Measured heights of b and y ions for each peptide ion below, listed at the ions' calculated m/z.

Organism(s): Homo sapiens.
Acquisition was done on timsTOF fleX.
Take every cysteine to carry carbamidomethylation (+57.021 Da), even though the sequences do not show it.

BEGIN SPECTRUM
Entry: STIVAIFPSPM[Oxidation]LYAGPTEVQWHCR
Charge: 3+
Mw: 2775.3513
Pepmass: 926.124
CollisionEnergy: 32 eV
mass	Abundance	assignment
401.239	37.5	b4+
472.209	47.9	y3+
472.277	16.0	b5+
585.361	34.7	b6+
732.429	87.5	b7+
1022.972	59.7	y17++
1096.506	100.0	y18++
1153.048	35.4	y19++
1188.567	48.6	y20++
END SPECTRUM

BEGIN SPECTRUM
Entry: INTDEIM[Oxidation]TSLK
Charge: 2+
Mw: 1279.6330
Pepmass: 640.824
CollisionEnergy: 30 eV
mass	Abundance	assignment
444.209	55.1	b4+
448.277	100.0	y4+
595.312	44.9	y5+
708.396	51.7	y6+
837.439	73.0	y7+
1021.451	23.6	b9+
1053.513	46.1	y9+
END SPECTRUM

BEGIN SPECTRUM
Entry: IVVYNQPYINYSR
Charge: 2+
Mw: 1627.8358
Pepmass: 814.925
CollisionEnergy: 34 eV
mass	Abundance	assignment
262.151	100.0	y2+
312.228	75.9	b3+
425.214	44.8	y3+
475.292	81.6	b4+
539.257	64.4	y4+
589.334	93.1	b5+
652.341	57.5	y5+
717.393	68.9	b6+
814.446	81.6	b7+
815.405	60.9	y6+
912.457	78.2	y7+
1040.516	62.1	y8+
1090.593	10.3	b9+
1154.559	43.7	y9+
1317.622	49.4	y10+
1416.691	11.5	y11+
END SPECTRUM

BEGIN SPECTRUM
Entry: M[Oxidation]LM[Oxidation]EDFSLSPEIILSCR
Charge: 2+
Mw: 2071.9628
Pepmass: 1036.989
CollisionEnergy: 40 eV
mass	Abundance	assignment
408.162	76.4	b3+
422.182	91.0	y3+
535.266	93.3	y4+
537.205	65.2	b4+
648.350	83.2	y5+
652.232	41.6	b5+
761.434	46.1	y6+
799.300	58.4	b6+
886.332	54.0	b7+
987.529	44.9	y8+
999.416	52.8	b8+
1074.561	95.5	y9+
1086.448	69.7	b9+
1187.645	28.1	y10+
1274.677	100.0	y11+
1421.746	43.8	y12+
1425.628	32.6	b12+
1536.773	10.1	y13+
1538.712	36.0	b13+
1665.815	11.2	y14+
END SPECTRUM

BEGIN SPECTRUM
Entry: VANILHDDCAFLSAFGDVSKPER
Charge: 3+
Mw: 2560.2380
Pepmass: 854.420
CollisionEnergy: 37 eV
mass	Abundance	assignment
285.156	47.6	b3+
398.240	39.9	b4+
401.214	21.4	y3+
415.722	5.4	y7++
444.233	62.5	y8++
511.324	25.0	b5+
517.767	48.2	y9++
519.737	39.9	b9++
529.309	25.0	y4+
553.285	45.8	y10++
555.256	97.6	b10++
596.801	36.9	y11++
616.341	36.9	y5+
628.790	41.1	b11++
648.383	20.2	b6+
653.344	33.3	y12++
685.332	35.1	b12++
715.410	50.0	y6+
726.878	27.4	y13++
728.848	54.2	b13++
764.367	42.8	b14++
830.437	52.4	y7+
837.901	42.3	b15++
887.458	47.0	y8+
899.925	35.7	y16++
957.439	20.8	y17++
1025.968	18.5	y18++
1034.526	100.0	y9+
1081.023	19.0	b20++
1082.510	95.8	y19++
1105.564	42.8	y10+
1109.504	5.4	b10+
1139.052	42.3	y20++
1192.596	27.4	y11+
1256.573	30.3	b11+
END SPECTRUM

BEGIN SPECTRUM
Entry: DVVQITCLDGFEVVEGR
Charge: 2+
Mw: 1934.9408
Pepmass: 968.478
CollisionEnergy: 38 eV
mass	Abundance	assignment
232.140	49.5	y2+
314.171	44.9	b3+
361.183	77.1	y3+
442.230	100.0	b4+
460.251	21.1	y4+
555.314	94.5	b5+
559.320	47.7	y5+
656.361	43.1	b6+
688.362	32.1	y6+
816.392	40.4	b7+
835.431	33.9	y7+
892.452	43.1	y8+
929.476	22.9	b8+
1007.479	50.4	y9+
1044.503	16.5	b9+
1120.563	26.6	y10+
1280.594	23.9	y11+
1377.635	44.0	b12+
1381.642	18.3	y12+
1476.704	19.3	b13+
1575.772	17.4	b14+
END SPECTRUM

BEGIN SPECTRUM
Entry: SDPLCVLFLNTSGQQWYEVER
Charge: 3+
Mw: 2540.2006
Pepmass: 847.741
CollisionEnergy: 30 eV
mass	Abundance	assignment
403.230	100.0	y3+
413.203	54.6	b4+
569.270	73.2	y8++
573.234	42.3	b5+
641.297	57.7	y10++
672.302	13.4	b6+
691.820	87.6	y11++
695.336	67.0	y5+
748.842	86.6	y12++
785.386	47.4	b7+
805.384	71.1	y13++
878.918	54.6	y14++
881.415	19.6	y6+
932.455	47.4	b8+
935.460	46.4	y15++
1009.474	56.7	y7+
1045.539	32.0	b9+
1194.554	18.6	y9+
END SPECTRUM

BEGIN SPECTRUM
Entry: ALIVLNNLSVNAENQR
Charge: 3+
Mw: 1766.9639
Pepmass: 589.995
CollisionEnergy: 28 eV
mass	Abundance	assignment
298.213	17.1	b3+
309.154	35.9	y5++
366.175	61.3	y6++
397.281	32.1	b4+
415.709	42.5	y7++
417.220	21.0	y3+
510.365	27.1	b5+
546.263	44.2	y4+
617.300	66.3	y5+
624.408	25.4	b6+
686.352	26.0	y12++
731.343	100.0	y6+
735.887	30.9	y13++
738.451	37.6	b7+
830.411	24.3	y7+
851.535	12.7	b8+
917.444	61.9	y8+
938.567	20.4	b9+
1030.528	7.7	y9+
1144.571	19.9	y10+
END SPECTRUM

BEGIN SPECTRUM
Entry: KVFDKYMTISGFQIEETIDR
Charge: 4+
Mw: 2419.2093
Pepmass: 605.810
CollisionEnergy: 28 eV
mass	Abundance	assignment
375.239	24.0	b3+
403.230	52.0	y3+
490.266	46.4	b4+
504.278	41.6	y4+
607.318	10.4	b10++
633.320	73.6	y5+
635.829	100.0	b11++
709.363	42.4	b12++
762.363	61.6	y6+
773.392	70.4	b13++
829.934	76.8	b14++
875.447	35.2	y7+
894.455	76.0	b15++
1013.512	42.4	b8+
1126.597	22.4	b9+
1270.650	8.0	b11+
END SPECTRUM

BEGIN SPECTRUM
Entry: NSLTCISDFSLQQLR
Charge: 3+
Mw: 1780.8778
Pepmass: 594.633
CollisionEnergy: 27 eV
mass	Abundance	assignment
416.262	56.0	y3+
544.320	58.6	y4+
657.404	86.7	y5+
689.329	53.3	b6+
744.436	76.0	y6+
834.425	48.0	y14++
1038.456	41.3	b9+
1125.488	100.0	b10+
1206.648	56.0	y10+
END SPECTRUM

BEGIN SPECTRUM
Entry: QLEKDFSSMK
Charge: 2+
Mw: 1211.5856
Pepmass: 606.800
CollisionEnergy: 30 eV
mass	Abundance	assignment
365.185	91.1	y3+
599.286	100.0	y5+
714.313	77.6	y6+
842.408	35.8	y7+
848.415	37.3	b7+
971.450	47.8	y8+
END SPECTRUM